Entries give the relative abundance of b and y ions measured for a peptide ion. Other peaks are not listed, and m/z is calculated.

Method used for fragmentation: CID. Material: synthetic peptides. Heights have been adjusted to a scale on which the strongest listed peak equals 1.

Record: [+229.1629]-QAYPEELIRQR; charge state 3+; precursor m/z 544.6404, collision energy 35
175.119   0.21 [y1]
230.143   0.10 [y3^2+]
286.685   0.02 [y4^2+]
303.178   0.08 [y2]
343.227   0.26 [y5^2+]
358.229   0.11 [b1]
407.748   0.69 [y6^2+]
429.266   0.37 [b2]
459.279   1.00 [y3]
472.270   0.05 [y7^2+]
520.796   0.14 [y8^2+]
572.363   0.05 [y4]
592.329   0.45 [b3]
602.328   0.07 [y9^2+]
637.846   0.20 [y10^2+]
665.372   0.22 [b9^2+]
685.447   0.05 [y5]
689.382   0.02 [b4]
729.401   0.46 [b10^2+]
814.489   0.03 [y6]
818.425   0.26 [b5]
947.467   0.14 [b6]
1040.585   0.01 [y8]
1060.551   0.03 [b7]

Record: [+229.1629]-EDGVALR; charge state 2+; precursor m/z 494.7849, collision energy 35
175.119   0.35 [y1]
229.658   0.03 [y4^2+]
258.169   0.01 [y5^2+]
288.203   0.07 [y2]
359.240   0.16 [y3]
458.309   0.08 [y4]
474.240   0.96 [b2]
515.330   1.00 [y5]
531.261   0.08 [b3]
630.330   0.33 [b4]
701.367   0.56 [b5]
814.451   0.44 [b6]

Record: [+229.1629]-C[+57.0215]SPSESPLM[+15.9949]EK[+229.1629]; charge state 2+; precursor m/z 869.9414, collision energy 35
376.276   0.47 [y1]
390.201   0.49 [b1]
431.749   0.03 [y5^2+]
477.233   0.64 [b2]
505.318   0.23 [y2]
574.286   0.01 [b3]
631.829   0.02 [y9^2+]
652.354   0.15 [y3]
661.318   0.14 [b4]
765.438   0.03 [y4]
790.360   1.00 [b5]
862.491   0.35 [y5]
877.392   0.32 [b6]
949.523   0.56 [y6]
974.445   0.03 [b7]
1078.565   0.08 [y7]
1087.529   0.18 [b8]
1165.597   0.05 [y8]
1234.565   0.09 [b9]
1262.650   0.61 [y9]
1349.682   0.32 [y10]
1363.607   0.22 [b10]

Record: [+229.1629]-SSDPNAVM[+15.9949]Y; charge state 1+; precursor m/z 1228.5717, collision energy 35
404.234   0.03 [b2]
519.261   1.00 [b3]
710.318   0.21 [y6]
730.357   0.10 [b5]
801.394   0.33 [b6]
825.345   0.01 [y7]
900.462   0.80 [b7]
1047.498   0.24 [b8]

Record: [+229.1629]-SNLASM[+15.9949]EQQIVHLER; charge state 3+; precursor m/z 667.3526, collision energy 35
277.656   0.13 [y4^2+]
304.162   0.13 [y2]
417.246   0.33 [y3]
431.245   0.07 [b2]
511.791   0.13 [y8^2+]
544.329   0.33 [b3]
554.305   0.93 [y4]
576.312   0.13 [y9^2+]
615.366   0.73 [b4]
649.830   0.13 [y10^2+]
653.373   1.00 [y5]
693.346   0.07 [y11^2+]
702.398   0.33 [b5]
766.457   0.53 [y6]
785.406   0.13 [y13^2+]
792.406   0.20 [b12^2+]
848.948   0.13 [b13^2+]
849.434   0.40 [b6]
894.516   0.33 [y7]
913.469   0.40 [b14^2+]
978.476   0.20 [b7]
1022.574   0.07 [y8]
1106.535   0.07 [b8]
1234.594   0.07 [b9]

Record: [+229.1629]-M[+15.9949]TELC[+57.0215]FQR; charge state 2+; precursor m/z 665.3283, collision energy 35
303.178   0.08 [y2]
305.642   0.03 [y4^2+]
377.206   0.24 [b1]
426.705   0.01 [y6^2+]
450.246   0.15 [y3]
477.229   0.02 [y7^2+]
478.253   0.08 [b2]
607.296   0.68 [b3]
610.277   0.15 [y4]
720.380   0.34 [b4]
723.361   1.00 [y5]
852.403   0.37 [y6]
880.411   0.42 [b5]
953.451   0.56 [y7]
1027.479   0.28 [b6]
1155.538   0.29 [b7]

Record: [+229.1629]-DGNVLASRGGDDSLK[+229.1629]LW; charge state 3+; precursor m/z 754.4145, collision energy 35
345.197   0.07 [b1]
516.262   0.06 [b3]
521.796   0.09 [b8^2+]
550.307   0.01 [b9^2+]
578.817   0.01 [b10^2+]
615.330   0.12 [b4]
636.331   0.50 [b11^2+]
675.439   0.06 [y3]
693.844   1.00 [b12^2+]
728.414   0.11 [b5]
731.896   0.01 [y11^2+]
737.360   0.02 [b13^2+]
767.415   0.01 [y12^2+]
788.523   0.04 [y4]
793.902   0.03 [b14^2+]
799.451   0.09 [b6]
823.957   0.04 [y13^2+]
873.491   0.02 [y14^2+]
875.555   0.43 [y5]
886.483   0.04 [b7]
930.512   0.02 [y15^2+]
959.023   0.24 [y16^2+]
972.531   0.03 [b15^2+]
990.582   0.26 [y6]
1042.584   0.04 [b8]
1162.631   0.01 [y8]
1219.652   0.07 [y9]
1271.654   0.02 [b11]
1386.681   0.02 [b12]

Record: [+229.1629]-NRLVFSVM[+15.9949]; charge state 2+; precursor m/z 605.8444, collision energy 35
265.122   0.05 [y2]
344.213   0.02 [b1]
352.154   0.02 [y3]
356.737   0.05 [b4^2+]
430.271   0.10 [b5^2+]
473.787   0.38 [b6^2+]
499.222   0.05 [y4]
500.314   0.12 [b2]
523.321   1.00 [b7^2+]
598.291   0.07 [y5]
613.398   0.01 [b3]
711.375   0.01 [y6]
712.467   0.12 [b4]
859.535   0.10 [b5]
867.476   0.02 [y7]
946.567   0.10 [b6]
1045.636   0.15 [b7]

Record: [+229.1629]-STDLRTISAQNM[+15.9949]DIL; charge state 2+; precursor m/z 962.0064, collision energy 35
533.277   0.57 [b3]
708.886   0.07 [b11^2+]
782.404   0.07 [b12^2+]
839.917   1.00 [b13^2+]
896.459   0.43 [b14^2+]
907.419   0.03 [y8]
1016.594   0.07 [b7]
1103.626   0.03 [b8]
1174.663   0.07 [b9]
1302.721   0.07 [b10]
1390.736   0.33 [y12]

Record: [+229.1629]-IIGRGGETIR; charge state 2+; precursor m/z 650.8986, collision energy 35
288.203   0.09 [y2]
316.672   0.02 [y6^2+]
343.254   0.36 [b1]
389.251   0.93 [y3]
392.256   0.02 [b6^2+]
423.233   0.03 [y8^2+]
456.338   0.29 [b2]
479.775   0.12 [y9^2+]
507.301   0.16 [b8^2+]
513.360   0.07 [b3]
518.293   0.04 [y4]
563.843   0.51 [b9^2+]
575.315   0.10 [y5]
632.336   0.76 [y6]
669.461   0.22 [b4]
726.482   0.03 [b5]
783.504   0.07 [b6]
788.437   0.03 [y7]
845.459   0.10 [y8]
912.546   1.00 [b7]
958.543   0.11 [y9]
1013.594   0.18 [b8]
1126.678   0.84 [b9]

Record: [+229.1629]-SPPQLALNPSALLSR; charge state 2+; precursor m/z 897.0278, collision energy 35
317.202   0.07 [b1]
414.255   0.01 [b2]
488.319   0.02 [y4]
559.356   0.02 [y5]
639.366   0.05 [b4]
646.388   0.02 [y6]
690.404   0.06 [y13^2+]
738.930   1.00 [y14^2+]
743.441   0.29 [y7]
752.450   0.09 [b5]
823.488   0.08 [b6]
857.484   0.15 [y8]
936.572   0.07 [b7]
970.568   0.14 [y9]
1041.605   0.18 [y10]
1050.615   0.16 [b8]
1154.689   0.11 [y11]
1234.699   0.01 [b10]
1282.748   0.03 [y12]
1305.736   0.02 [b11]
1379.801   0.09 [y13]
1418.820   0.01 [b12]
1476.853   0.30 [y14]
1618.937   0.02 [b14]

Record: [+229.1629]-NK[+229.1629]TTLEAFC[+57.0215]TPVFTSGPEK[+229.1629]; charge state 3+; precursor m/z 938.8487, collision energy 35
376.276   0.27 [y1]
401.763   0.01 [b3^2+]
497.774   0.03 [y7^2+]
505.318   0.05 [y2]
508.829   0.07 [b5^2+]
573.350   0.19 [b6^2+]
595.835   0.29 [y9^2+]
602.371   0.30 [y3]
608.869   0.25 [b7^2+]
646.358   0.07 [y10^2+]
659.393   0.40 [y4]
682.403   0.29 [b8^2+]
701.471   0.01 [b2]
726.374   0.04 [y11^2+]
746.425   0.40 [y5]
762.418   0.40 [b9^2+]
799.908   0.05 [y12^2+]
802.519   0.04 [b3]
812.942   0.97 [b10^2+]
835.427   0.07 [y13^2+]
847.472   0.37 [y6]
861.468   0.08 [b11^2+]
899.948   0.10 [y14^2+]
903.566   1.00 [b4]
911.003   0.82 [b12^2+]
984.537   0.30 [b13^2+]
994.541   0.25 [y7]
1007.014   0.04 [y16^2+]
1016.650   0.04 [b5]
1035.061   0.38 [b14^2+]
1078.577   0.21 [b15^2+]
1093.609   0.07 [y8]
1107.088   0.12 [b16^2+]
1145.693   0.10 [b6]
1155.614   0.07 [b17^2+]
1190.662   0.56 [y9]
1216.730   0.08 [b7]
1220.135   0.12 [b18^2+]
1236.167   0.05 [y18^2+]
1291.710   0.16 [y10]
1363.799   0.05 [b8]
1451.740   0.07 [y11]
1523.829   0.07 [b9]
1624.877   0.11 [b10]
1721.930   0.05 [b11]
1820.998   0.04 [b12]

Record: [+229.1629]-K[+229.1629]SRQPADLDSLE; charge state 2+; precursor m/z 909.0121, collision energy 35
563.858   0.04 [b6^2+]
572.286   0.02 [y10^2+]
576.288   0.01 [y5]
587.428   0.03 [b1]
621.372   0.88 [b7^2+]
677.914   0.04 [b8^2+]
735.427   1.00 [b9^2+]
778.943   0.12 [b10^2+]
830.561   0.08 [b3]
835.486   0.14 [b11^2+]
859.404   0.02 [y8]
958.620   0.02 [b4]
1230.596   0.03 [y11]
1241.737   0.02 [b7]